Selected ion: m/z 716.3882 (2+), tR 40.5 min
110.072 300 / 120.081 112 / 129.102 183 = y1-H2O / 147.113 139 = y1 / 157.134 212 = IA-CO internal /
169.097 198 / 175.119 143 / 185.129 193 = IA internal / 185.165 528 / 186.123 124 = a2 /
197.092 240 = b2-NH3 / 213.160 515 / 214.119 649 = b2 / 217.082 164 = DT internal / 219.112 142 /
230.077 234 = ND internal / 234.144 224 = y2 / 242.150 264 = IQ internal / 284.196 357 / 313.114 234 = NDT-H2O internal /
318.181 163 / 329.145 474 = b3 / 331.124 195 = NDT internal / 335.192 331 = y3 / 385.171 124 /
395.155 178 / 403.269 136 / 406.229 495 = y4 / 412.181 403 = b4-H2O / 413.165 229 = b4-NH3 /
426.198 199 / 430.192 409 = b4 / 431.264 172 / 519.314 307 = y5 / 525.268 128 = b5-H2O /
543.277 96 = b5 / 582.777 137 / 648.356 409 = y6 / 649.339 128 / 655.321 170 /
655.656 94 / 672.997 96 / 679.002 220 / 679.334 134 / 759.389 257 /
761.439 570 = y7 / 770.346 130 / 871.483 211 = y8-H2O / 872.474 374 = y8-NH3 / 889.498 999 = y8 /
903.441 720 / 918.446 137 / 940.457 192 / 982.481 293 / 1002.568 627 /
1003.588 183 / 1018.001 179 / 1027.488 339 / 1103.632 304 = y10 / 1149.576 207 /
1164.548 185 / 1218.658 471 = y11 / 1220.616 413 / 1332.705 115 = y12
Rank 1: VNDTIQLEIATSK
Confidence: confident, 99%
Modified residues: none; Molecular formula: C61H106N16O23; Precursor mass error: +0.1 ppm; Matched intensity: 54%; Bonds covered: 12 of 12; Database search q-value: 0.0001; Source protein: 40S ribosomal protein S4 (PSYICH_LOCUS8895, A0A9P0CVN0); Measured neutral mass: 1430.762 Da; Order taken from the database: none
Probably co-isolated: IVAFVGSPVASEEK/2 at m/z 716.89, with b2 213.160, b3 284.196, b4 431.264, y7 759.389, y9 903.441, y11 1149.576, y12 1220.616

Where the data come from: The sample was prepared from Psylliodes chrysocephalus. Sample conditions: material: whole body, adult females (pool of 4). Digestion protease: trypsin. Which instrument and fragmentation? Q Exactive and HCD.